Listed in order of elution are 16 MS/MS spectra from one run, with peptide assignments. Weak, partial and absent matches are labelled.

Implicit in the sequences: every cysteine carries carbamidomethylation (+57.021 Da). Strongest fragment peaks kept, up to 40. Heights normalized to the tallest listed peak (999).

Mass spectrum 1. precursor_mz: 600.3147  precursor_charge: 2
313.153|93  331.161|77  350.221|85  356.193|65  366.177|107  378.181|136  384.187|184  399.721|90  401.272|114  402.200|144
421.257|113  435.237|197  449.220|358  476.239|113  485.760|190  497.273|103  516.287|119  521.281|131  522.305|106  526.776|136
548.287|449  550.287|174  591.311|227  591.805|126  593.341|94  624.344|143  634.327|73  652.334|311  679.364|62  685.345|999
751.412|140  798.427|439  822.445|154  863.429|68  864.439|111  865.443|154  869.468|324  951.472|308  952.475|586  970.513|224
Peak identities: y(6) 685.35, y(5) 548.29, y(7) 798.43, y(4) 449.22, y(8) 869.47, b(7) 652.33, p-H2O^2 591.31, y(9) 970.51, y(8)^2 435.24, y(9)^2 485.76, b(5)-H2O 384.19, b(9) 822.45, b(5) 402.20, a(7) 624.34, b(8) 751.41, y(3) 378.18, y(10)^2 521.28, p-NH3^2 591.81, ALHV internal 421.26, b(6)-H2O 497.27, b(4)-H2O 313.15, y(7)^2 399.72, LHV internal 350.22, b(4) 331.16, b(7)-H2O 634.33
Proposed sequence: TGATALHVACAK (near certain)

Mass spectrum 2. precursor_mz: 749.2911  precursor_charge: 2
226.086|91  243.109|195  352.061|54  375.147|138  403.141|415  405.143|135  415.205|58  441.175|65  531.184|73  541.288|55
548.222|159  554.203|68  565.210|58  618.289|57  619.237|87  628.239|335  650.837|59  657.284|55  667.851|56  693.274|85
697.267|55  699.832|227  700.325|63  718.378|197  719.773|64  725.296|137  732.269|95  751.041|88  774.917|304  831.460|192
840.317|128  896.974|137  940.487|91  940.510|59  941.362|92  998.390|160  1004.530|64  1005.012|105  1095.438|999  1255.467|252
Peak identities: y(9) 1095.44, b(3) 403.14, y(10)^2 628.24, y(10) 1255.47, b(2) 243.11, y(8) 998.39, y(9)^2 548.22, a(3) 375.15, y(5) 725.30, y(6) 840.32, y(7) 941.36, b(2)-NH3 226.09, y(10)-H2O^2 619.24, PGTDC internal 531.18
Proposed sequence: NQCPGTDCCMVR (near certain)

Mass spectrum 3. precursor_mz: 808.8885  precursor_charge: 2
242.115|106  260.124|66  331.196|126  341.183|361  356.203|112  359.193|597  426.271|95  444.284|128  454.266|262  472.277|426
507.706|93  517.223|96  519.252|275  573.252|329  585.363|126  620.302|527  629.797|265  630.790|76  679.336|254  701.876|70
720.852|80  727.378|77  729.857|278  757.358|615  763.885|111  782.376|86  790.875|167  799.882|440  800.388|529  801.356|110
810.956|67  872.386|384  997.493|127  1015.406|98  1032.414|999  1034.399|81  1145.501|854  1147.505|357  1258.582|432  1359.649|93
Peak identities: y(8) 1032.41, y(9) 1145.50, y(6) 757.36, b(4) 359.19, p-H2O^2 isotope 800.39, y(5) 620.30, p-H2O^2 799.88, y(10) 1258.58, b(5) 472.28, y(7) 872.39, b(4)-H2O 341.18, y(9)^2 573.25, y(12)^2 729.86, y(4) 519.25, y(10)^2 629.80, b(5)-H2O 454.27, y(11)^2 679.34, a(5) 444.28, b(6) 585.36, a(4) 331.20, b(3)-H2O 242.12, y(8)-H2O^2 507.71, y(12)-H2O^2 720.85, b(7)-H2O 727.38, b(3) 260.12
Proposed sequence: GTTVILCDHTNTER (near certain)

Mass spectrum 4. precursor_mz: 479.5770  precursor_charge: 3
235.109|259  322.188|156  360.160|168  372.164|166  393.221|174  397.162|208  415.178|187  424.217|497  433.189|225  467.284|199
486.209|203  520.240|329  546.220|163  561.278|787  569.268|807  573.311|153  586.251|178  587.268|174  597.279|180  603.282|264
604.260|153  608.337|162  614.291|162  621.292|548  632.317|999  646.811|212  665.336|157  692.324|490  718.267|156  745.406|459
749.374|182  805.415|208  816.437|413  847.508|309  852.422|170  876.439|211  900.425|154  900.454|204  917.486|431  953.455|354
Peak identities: y(5) 632.32, y(4) 561.28, b(5) 621.29, y(3) 424.22, b(6) 692.32, y(6) 745.41, y(8) 917.49, y(7) 816.44, b(4) 520.24, b(5)-H2O 603.28, b(8) 876.44, b(7) 805.42, y(8)-NH3 900.45, AHYN internal 486.21, AHY internal 372.16, LAH internal 322.19, b(5)-NH3 604.26
Proposed sequence: KDFETALAHYNK (near certain)

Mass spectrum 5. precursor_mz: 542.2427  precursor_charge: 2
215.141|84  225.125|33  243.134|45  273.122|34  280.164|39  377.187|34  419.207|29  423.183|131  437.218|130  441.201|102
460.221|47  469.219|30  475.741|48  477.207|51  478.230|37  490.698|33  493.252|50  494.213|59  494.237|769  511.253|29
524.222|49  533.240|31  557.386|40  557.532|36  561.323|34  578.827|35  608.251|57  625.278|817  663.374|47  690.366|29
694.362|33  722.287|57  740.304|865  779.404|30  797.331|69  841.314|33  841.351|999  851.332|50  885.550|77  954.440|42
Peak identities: y(7) 841.35, y(6) 740.30, y(5) 625.28, y(4) 494.24, y(3) 437.22, b(4)-H2O 441.20, a(2) 215.14, y(5)-NH3 608.25, y(6)-H2O 722.29, y(4)-NH3 477.21, b(2) 243.13, y(8) 954.44, y(2)-NH3 273.12, b(2)-H2O 225.13, p-H2O^2 533.24, y(3)-H2O 419.21
Proposed sequence: ELTDMGFDR (near certain)

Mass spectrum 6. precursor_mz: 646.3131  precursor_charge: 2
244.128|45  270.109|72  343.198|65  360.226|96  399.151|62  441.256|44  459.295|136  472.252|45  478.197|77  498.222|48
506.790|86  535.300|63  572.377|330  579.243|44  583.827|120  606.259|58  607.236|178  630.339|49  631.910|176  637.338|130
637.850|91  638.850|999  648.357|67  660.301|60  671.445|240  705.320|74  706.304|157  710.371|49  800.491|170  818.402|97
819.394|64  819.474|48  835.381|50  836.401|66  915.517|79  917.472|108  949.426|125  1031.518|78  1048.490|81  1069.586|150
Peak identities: y(7) 949.43, y(8) 1048.49, b(3) 343.20, y(6) 835.38, b(2) 244.13, y(3) 441.26
Proposed sequence: DKVNCSFFFK (very likely)

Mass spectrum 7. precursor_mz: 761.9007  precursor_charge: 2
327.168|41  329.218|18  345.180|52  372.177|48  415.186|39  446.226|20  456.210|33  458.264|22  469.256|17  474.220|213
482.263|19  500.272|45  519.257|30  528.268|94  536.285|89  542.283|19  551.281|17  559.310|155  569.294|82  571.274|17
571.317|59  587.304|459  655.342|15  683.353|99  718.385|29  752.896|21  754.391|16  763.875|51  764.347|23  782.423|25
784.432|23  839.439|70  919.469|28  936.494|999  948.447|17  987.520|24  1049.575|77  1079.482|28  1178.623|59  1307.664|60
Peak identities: y(8) 936.49, b(5) 587.30, b(4) 474.22, a(5) 559.31, y(5) 683.35, y(4) 536.29, b(5)-H2O 569.29, y(9) 1049.58, y(7) 839.44, y(11) 1307.66, y(10) 1178.62, b(3) 345.18, EEI internal 372.18, KEEI internal 500.27, b(3)-H2O 327.17, b(4)-H2O 456.21, y(4)-NH3 519.26, y(12)^2 718.39, y(8)-NH3 919.47, y(6) 782.42, b(9) 987.52, p-H2O^2 752.90, a(4) 446.23
Proposed sequence: SKEEIPGVFPYTR (near certain)

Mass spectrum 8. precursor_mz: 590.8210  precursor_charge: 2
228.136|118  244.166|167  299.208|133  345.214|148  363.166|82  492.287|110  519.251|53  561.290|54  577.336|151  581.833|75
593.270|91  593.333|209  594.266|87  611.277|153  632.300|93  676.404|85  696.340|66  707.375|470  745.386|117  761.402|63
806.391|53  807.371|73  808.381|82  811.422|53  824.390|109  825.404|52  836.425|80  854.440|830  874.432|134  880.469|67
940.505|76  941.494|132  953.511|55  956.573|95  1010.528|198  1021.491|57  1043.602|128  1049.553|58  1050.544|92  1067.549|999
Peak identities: y(10) 1067.55, y(7) 854.44, y(6) 707.38, y(5) 593.33, y(9) 1010.53, y(2) 244.17, y(3) 345.21, b(3) 228.14, y(4) 492.29, y(10)-NH3 1050.54, FNT internal 363.17, b(8) 836.43, y(10)-H2O 1049.55, y(8) 953.51
Proposed sequence: IGGVFNTFTPK (near certain)

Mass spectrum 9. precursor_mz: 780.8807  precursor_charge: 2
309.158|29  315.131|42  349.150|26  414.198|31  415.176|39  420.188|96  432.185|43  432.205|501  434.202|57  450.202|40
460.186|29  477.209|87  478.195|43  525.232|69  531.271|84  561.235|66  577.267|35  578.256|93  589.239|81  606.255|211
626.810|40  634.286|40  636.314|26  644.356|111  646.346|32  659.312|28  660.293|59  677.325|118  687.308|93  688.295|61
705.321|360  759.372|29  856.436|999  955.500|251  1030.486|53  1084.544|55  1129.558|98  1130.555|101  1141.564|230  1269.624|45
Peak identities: y(7) 856.44, y(3) 432.21, b(7) 705.32, y(8) 955.50, y(10) 1141.56, b(6) 606.26, a(7) 677.33, y(5) 644.36, b(11) isotope 1130.56, b(11) 1129.56, b(4) 420.19, a(6) 578.26, b(7)-H2O 687.31, b(5) 477.21, y(4) 531.27, b(7)-NH3 688.30, y(9) 1084.54, b(10) 1030.49, y(11) 1269.62, YQGE internal 478.20, QGE internal 315.13, y(11)-NH3^2 626.81, y(3)-NH3 415.18, QGEV internal 414.20, b(5)-NH3 460.19, y(6) 759.37, GYQ internal 349.15
Proposed sequence: AGYQGEVPDLVPCR (near certain)

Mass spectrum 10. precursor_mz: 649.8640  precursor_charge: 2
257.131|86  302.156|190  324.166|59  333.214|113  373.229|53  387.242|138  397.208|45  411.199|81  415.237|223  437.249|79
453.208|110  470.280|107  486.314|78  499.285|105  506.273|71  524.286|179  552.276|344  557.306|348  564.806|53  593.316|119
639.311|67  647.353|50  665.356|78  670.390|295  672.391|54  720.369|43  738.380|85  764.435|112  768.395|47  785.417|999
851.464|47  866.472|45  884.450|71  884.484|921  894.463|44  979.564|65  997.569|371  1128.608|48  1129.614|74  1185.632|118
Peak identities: y(7) 785.42, y(8) 884.48, y(9) 997.57, y(5) 557.31, y(6) 670.39, b(4) 415.24, b(3) 302.16, b(10)-H2O^2 524.29, a(4) 387.24, y(11)^2 593.32, y(11) 1185.63, y(3) 333.21, DLSH internal 453.21, y(9)^2 499.29, SHVS internal 411.20, LSHV internal 437.25, y(9)-H2O 979.56, SHV internal 324.17, y(10)^2 564.81, y(10) 1128.61, y(7)-NH3 768.40, y(8)-H2O 866.47
Proposed sequence: LGMLVDLSHVSK (near certain)

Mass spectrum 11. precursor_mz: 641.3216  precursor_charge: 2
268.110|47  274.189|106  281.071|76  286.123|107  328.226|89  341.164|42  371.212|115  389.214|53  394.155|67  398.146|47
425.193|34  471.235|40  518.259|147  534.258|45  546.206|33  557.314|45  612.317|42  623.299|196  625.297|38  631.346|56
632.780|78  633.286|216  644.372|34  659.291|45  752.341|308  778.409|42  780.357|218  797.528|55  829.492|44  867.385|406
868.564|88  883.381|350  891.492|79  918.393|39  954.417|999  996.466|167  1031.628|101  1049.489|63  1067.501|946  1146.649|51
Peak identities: y(8) 954.42, y(9) 1067.50, y(7) 867.39, y(6) 780.36, y(5) 633.29, y(4) 518.26, y(2) 274.19, b(3) 328.23, y(9)-H2O 1049.49, b(6)-H2O 631.35, y(3) 389.21, y(9)^2 534.26, y(7)-H2O^2 425.19
Proposed sequence: TILSSFDEDVR (near certain)

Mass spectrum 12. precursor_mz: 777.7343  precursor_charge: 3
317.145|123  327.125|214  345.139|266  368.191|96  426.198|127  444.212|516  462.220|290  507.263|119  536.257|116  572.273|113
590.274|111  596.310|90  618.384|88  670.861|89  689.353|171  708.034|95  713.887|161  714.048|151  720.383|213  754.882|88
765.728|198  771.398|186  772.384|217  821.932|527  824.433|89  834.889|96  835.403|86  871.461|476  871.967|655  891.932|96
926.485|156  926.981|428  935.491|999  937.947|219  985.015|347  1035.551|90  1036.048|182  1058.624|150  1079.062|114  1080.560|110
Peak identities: y(17)^2 935.49, y(16)^2 isotope 871.97, y(15)^2 821.93, b(5)-H2O 444.21, y(16)^2 871.46, y(17)-NH3^2 926.98, y(18)^2 985.02, b(5) 462.22, b(4)-H2O 345.14, b(8)-H2O 772.38, y(14)^2 771.40, y(19)^2 isotope 1036.05, b(7) 689.35, y(13)^2 713.89, y(17)-H2O^2 926.49, y(20)^2 1079.06, b(6)-H2O 572.27, b(6) 590.27, b(17)-H2O^2 891.93, y(19)^2 1035.55, y(6) 618.38
Proposed sequence: SSSTVQVTDTMHPTQLSGLLTK (very likely)

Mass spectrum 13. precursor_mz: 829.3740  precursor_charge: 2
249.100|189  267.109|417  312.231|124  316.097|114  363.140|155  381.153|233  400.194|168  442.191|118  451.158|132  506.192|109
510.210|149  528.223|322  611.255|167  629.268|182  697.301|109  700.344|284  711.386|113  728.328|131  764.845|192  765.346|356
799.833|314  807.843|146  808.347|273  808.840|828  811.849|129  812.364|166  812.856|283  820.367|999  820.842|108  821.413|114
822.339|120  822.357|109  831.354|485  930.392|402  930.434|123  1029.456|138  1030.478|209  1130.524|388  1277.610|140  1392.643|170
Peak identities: p-H2O^2 820.37, b(9) 930.39, y(4) 629.27, b(10) 1029.46, b(7) 728.33, p-NH3^2 820.84
Proposed sequence: ANQQGQTSDVFNWY (toss-up)

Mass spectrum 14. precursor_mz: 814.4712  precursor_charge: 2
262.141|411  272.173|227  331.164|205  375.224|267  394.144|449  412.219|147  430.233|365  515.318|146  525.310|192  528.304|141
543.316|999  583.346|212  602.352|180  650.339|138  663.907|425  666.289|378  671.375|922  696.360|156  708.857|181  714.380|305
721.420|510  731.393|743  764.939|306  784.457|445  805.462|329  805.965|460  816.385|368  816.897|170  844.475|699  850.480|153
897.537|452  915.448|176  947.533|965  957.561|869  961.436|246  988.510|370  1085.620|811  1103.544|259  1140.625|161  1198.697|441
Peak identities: b(5) 543.32, b(6) 671.38, y(8) 957.56, y(9) 1085.62, y(6) 731.39, y(7) 844.48, y(12)^2 721.42, p-NH3^2 805.97, b(8) 897.54, b(7) 784.46, y(10) 1198.70, y(11)^2 663.91, y(2) 262.14, b(4) 430.23, p-H2O^2 805.46, y(13)^2 764.94, y(6)-NH3 714.38, y(3) 375.22, SDK internal 331.16, b(5)-H2O 525.31, y(5) 602.35, b(10) 1140.63, b(4)-H2O 412.22, a(5) 515.32
Proposed sequence: VSDKIQLIENLLDK (near certain)

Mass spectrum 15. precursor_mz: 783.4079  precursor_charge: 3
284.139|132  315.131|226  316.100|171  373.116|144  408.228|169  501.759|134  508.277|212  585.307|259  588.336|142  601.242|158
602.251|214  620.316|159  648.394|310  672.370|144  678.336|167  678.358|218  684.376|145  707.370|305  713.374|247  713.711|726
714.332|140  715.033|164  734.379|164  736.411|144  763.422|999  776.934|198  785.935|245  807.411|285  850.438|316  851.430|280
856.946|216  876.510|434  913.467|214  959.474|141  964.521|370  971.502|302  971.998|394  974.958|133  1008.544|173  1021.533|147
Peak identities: y(7) 763.42, y(8) 876.51, y(17)^2 isotope 972.00, y(6) 648.39, y(17)^2 971.50, y(14)^2 807.41, y(19)^3 713.37, y(15)^2 856.95, b(5) 508.28, PVTQVF internal 672.37
Proposed sequence: (-17.03)-QVPVTQVFSKDEMIDTISVTK (very likely)

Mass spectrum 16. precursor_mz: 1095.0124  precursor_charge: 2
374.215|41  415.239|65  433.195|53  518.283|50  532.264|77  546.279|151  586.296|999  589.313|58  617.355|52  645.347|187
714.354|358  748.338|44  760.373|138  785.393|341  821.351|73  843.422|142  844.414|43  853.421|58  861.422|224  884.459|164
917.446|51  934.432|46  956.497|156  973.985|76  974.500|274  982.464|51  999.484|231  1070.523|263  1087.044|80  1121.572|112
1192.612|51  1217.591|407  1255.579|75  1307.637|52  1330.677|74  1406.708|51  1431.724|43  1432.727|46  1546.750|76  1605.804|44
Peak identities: y(9) 1255.58, b(7) 821.35, y(4) 589.31, y(6) 853.42, y(7) 982.46, b(8) 934.43
Proposed sequence: IAQDMFDICLETYDWLR (very likely)

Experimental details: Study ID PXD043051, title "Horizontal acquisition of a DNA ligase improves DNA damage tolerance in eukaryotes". The material is from Adineta vaga. The sample: material: whole animal soluble protein extract. Cleavage enzyme: trypsin. Tandem mass spectra were obtained on timsTOF Pro.